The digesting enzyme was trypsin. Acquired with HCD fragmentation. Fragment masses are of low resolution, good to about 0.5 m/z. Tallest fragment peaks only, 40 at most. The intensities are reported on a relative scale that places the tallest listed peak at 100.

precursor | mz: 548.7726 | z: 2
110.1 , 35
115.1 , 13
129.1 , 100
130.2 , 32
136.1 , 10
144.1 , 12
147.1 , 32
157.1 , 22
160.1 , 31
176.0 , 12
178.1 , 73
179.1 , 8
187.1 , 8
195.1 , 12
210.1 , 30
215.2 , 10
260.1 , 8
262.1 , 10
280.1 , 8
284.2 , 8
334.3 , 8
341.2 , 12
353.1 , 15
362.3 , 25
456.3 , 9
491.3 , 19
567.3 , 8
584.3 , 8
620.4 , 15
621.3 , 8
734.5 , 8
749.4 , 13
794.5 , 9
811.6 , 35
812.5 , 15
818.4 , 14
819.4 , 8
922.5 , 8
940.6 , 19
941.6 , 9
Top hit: RFSTENTNK, 0.99
Molecular formula: C45H73N15O17
Calculated mass: 1095.5309 Da
Precursor error: -0.2 ppm
Backbone bonds with an ion: 3 of 8
Neutral mass: 1095.531 Da
Residues the ladder does not order: F2-N6, T7-N8
Identified fragments: a1 at 129.1, y1 at 147.1, y3 at 362.3, b7-H2O at 818.4, y8 at 940.6, y8 isotope at 941.6